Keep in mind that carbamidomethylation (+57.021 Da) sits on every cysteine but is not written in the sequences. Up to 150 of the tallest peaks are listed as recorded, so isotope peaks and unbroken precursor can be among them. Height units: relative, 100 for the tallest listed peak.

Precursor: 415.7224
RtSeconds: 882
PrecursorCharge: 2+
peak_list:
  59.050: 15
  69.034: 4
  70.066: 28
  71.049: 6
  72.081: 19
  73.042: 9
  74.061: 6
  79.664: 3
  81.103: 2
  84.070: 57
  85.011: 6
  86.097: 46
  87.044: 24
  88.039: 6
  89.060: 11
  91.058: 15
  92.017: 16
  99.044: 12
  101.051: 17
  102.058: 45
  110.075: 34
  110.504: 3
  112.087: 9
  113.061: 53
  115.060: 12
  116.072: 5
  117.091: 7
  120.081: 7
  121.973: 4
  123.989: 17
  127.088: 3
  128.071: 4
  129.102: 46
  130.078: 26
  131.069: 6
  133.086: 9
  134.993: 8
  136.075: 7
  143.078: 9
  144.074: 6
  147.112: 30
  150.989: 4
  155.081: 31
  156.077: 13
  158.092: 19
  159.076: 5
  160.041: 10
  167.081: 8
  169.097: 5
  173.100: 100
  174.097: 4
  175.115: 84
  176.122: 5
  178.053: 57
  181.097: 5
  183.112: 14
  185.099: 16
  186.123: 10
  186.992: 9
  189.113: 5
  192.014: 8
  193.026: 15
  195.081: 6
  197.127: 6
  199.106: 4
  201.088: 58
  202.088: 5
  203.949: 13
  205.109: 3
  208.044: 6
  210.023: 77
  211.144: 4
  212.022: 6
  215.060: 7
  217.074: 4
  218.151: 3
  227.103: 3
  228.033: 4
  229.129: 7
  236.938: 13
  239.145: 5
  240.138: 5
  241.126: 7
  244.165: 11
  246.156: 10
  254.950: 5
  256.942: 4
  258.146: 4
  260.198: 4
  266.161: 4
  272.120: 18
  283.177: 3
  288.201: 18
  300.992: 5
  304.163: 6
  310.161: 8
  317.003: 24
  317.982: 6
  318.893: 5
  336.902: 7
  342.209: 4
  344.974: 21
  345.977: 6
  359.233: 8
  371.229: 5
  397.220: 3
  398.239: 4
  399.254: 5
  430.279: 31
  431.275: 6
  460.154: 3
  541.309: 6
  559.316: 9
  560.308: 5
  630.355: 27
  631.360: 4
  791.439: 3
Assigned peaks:
m/z 86.097: imm(L/I)
m/z 112.087: imm(R-NH3)
m/z 158.092: y1-NH3
m/z 201.088: b2
m/z 229.129: y2-NH3
m/z 246.156: y2
m/z 272.120: b3
m/z 342.209: y3-NH3
m/z 359.233: y3
m/z 430.279: y4
m/z 541.309: y5-H2O
m/z 559.316: y5
m/z 630.355: y6
m/z 631.360: y6 M+1
ID: AEAEALAR (0.90)
PTMs: none; Formula: C34H59N11O13; Precursor error: +1.0 ppm; Backbone bonds with an ion: 5 of 7; Protein's organism: Mus musculus; Order not shown by the fragments: A1-E2, A7-R8

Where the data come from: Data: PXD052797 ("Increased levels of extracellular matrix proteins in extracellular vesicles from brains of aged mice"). The sample is from Mus musculus. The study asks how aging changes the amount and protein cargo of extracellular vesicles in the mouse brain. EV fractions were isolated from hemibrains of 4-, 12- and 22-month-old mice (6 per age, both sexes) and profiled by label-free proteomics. The sample: strain: C57BL/6J; material: brain extracellular vesicles. Protease used: trypsin. Spectrometer: Q Exactive HF.